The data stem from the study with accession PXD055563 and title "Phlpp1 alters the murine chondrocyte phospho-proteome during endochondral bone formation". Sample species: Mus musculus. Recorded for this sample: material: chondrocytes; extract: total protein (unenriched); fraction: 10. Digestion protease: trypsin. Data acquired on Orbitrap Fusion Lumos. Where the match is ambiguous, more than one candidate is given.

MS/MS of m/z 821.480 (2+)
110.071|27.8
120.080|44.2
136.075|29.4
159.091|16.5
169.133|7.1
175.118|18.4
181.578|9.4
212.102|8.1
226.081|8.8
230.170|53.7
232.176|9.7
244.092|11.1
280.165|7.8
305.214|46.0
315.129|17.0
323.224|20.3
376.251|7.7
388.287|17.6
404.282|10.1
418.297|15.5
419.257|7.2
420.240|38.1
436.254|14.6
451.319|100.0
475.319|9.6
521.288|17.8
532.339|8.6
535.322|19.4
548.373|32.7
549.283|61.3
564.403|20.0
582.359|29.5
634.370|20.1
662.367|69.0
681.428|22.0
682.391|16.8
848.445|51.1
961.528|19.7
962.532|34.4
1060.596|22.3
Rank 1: (tmtpro)-DELWLVMK(tmtpro)
Conf.: 99%
Runners-up: none in contention
Modified residues: a TMTpro tag on the N-terminus and a TMTpro tag on K8; Molecular formula: C64[13C]14H126N12[15N]4O19S; Calculated mass: 1640.9457 Da; Explained intensity: 51%; Bond coverage: 7 of 7; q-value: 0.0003; Observed mass: 1640.945 Da; Order not fixed by the main ion series: none
Identified fragments:
110.071|27.8 = ?
120.080|44.2 = ?
136.075|29.4 = ?
159.091|16.5 = imm(W)
169.133|7.1 = ?
175.118|18.4 = ?
181.578|9.4 = ?
212.102|8.1 = ?
226.081|8.8 = ?
230.170|53.7 = ?
232.176|9.7 = ?
244.092|11.1 = ?
280.165|7.8 = ?
305.214|46.0 = tag ion
315.129|17.0 = ?
323.224|20.3 = ?
376.251|7.7 = ?
388.287|17.6 = ?
404.282|10.1 = ?
418.297|15.5 = ?
419.257|7.2 = ?
420.240|38.1 = b1
436.254|14.6 = ?
451.319|100.0 = y1
475.319|9.6 = ?
521.288|17.8 = a2
532.339|8.6 = ?
535.322|19.4 = ?
548.373|32.7 = ?
549.283|61.3 = b2
564.403|20.0 = ?
582.359|29.5 = y2
634.370|20.1 = a3
662.367|69.0 = b3
681.428|22.0 = y3
682.391|16.8 = ?
848.445|51.1 = b4
961.528|19.7 = b5
962.532|34.4 = ?
1060.596|22.3 = b6